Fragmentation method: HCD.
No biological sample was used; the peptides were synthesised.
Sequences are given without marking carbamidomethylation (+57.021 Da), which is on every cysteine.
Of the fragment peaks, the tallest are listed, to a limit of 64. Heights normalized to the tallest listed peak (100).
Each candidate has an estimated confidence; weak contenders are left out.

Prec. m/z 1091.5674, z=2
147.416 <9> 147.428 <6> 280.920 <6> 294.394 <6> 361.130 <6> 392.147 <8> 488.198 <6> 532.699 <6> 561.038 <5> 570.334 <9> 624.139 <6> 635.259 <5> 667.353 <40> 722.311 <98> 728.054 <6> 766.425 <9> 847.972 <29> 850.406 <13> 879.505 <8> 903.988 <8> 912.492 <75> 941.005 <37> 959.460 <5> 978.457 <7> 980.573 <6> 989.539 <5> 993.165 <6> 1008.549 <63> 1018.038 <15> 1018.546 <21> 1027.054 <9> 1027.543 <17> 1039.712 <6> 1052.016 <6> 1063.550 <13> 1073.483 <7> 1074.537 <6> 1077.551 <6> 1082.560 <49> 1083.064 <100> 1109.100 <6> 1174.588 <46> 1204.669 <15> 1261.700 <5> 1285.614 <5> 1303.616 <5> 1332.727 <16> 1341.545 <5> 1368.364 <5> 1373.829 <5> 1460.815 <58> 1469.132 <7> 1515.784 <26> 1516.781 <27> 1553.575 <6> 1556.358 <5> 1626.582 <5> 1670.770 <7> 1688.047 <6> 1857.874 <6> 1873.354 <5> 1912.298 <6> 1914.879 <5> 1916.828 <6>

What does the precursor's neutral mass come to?
Result 2181.120 Da; calc: (m/z − 1.00728) × 2.

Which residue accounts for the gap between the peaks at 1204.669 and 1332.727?
With a residue mass of 128.059, glutamine (Q) matches the gap of 128.058.

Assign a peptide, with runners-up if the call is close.
RGLPAGDVLEPVQKPHEGPGE
Confidence: secure

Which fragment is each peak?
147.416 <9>[?] 147.428 <6>[?] 280.920 <6>[?] 294.394 <6>[?] 361.130 <6>[?] 392.147 <8>[?] 488.198 <6>[y5] 532.699 <6>[?] 561.038 <5>[?] 570.334 <9>[?] 624.139 <6>[?] 635.259 <5>[?] 667.353 <40>[b7] 722.311 <98>[y7] 728.054 <6>[?] 766.425 <9>[b8] 847.972 <29>[b16++] 850.406 <13>[y8] 879.505 <8>[b9] 903.988 <8>[b17-NH3++] 912.492 <75>[b17++] 941.005 <37>[b18++] 959.460 <5>[?] 978.457 <7>[y9] 980.573 <6>[?] 989.539 <5>[b19++] 993.165 <6>[?] 1008.549 <63>[b10] 1018.038 <15>[b20++] 1018.546 <21>[b20++ iso1] 1027.054 <9>[?] 1027.543 <17>[?] 1039.712 <6>[?] 1052.016 <6>[?] 1063.550 <13>[?] 1073.483 <7>[?] 1074.537 <6>[?] 1077.551 <6>[?] 1082.560 <49>[precursor-H2O++] 1083.064 <100>[precursor-NH3++] 1109.100 <6>[?] 1174.588 <46>[y11] 1204.669 <15>[b12] 1261.700 <5>[?] 1285.614 <5>[y12-H2O] 1303.616 <5>[y12] 1332.727 <16>[b13] 1341.545 <5>[?] 1368.364 <5>[?] 1373.829 <5>[?] 1460.815 <58>[b14] 1469.132 <7>[?] 1515.784 <26>[y14] 1516.781 <27>[y14 iso1] 1553.575 <6>[?] 1556.358 <5>[?] 1626.582 <5>[?] 1670.770 <7>[?] 1688.047 <6>[?] 1857.874 <6>[?] 1873.354 <5>[?] 1912.298 <6>[?] 1914.879 <5>[?] 1916.828 <6>[?]

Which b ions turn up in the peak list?
b7, b8, b9, b10, b12, b13, b14, b16, b17, b18, b19 and b20.

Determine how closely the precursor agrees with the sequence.
Since the calculated m/z is 1091.5662, the error works out to +1.1 ppm.